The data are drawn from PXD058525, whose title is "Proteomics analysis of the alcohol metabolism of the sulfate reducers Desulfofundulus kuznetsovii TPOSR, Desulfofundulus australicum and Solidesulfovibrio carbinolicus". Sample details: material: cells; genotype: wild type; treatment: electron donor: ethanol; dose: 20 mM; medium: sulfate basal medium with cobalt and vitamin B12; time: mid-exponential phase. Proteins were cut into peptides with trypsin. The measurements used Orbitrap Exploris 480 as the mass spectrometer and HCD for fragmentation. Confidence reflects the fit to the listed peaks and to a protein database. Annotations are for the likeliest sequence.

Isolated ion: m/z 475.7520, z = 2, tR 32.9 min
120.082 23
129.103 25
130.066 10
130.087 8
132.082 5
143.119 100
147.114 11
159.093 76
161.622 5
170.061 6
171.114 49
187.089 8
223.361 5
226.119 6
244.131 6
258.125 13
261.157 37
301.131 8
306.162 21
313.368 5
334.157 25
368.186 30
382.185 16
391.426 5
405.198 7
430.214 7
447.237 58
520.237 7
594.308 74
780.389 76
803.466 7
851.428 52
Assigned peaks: 147.114 is y1 +K, 261.157 is y2 +N, 447.237 is y3 +W, 594.308 is y4 +F, 780.389 is y5 +W, 851.428 is y6 +A, 171.114 is b2 +VA, 129.103 is y1-H2O, 130.087 is y1-NH3, 244.131 is y2-NH3, 430.214 is y3-NH3, 382.185 is y5-NH3++, 143.119 is a2, 258.125 is internal AW, 301.131 is internal WN, 306.162 is internal WF-CO, 334.157 is internal WF, 405.198 is internal AWF, 520.237 is internal WFW, 120.082 is immonium F, 159.093 is immonium W
Potential peptides:
  VAWFWNK (99%)
Elemental formula: C49H63N11O9 | Mass error: +8.9 ppm | Matched intensity: 88% | Cleavages seen: 6 of 6 | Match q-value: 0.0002 | Source protein: Glycosyl transferase (C3Y92_12090, A0A4P6HPB0) | Location: 329-335 | Precursor neutral mass: 949.489 Da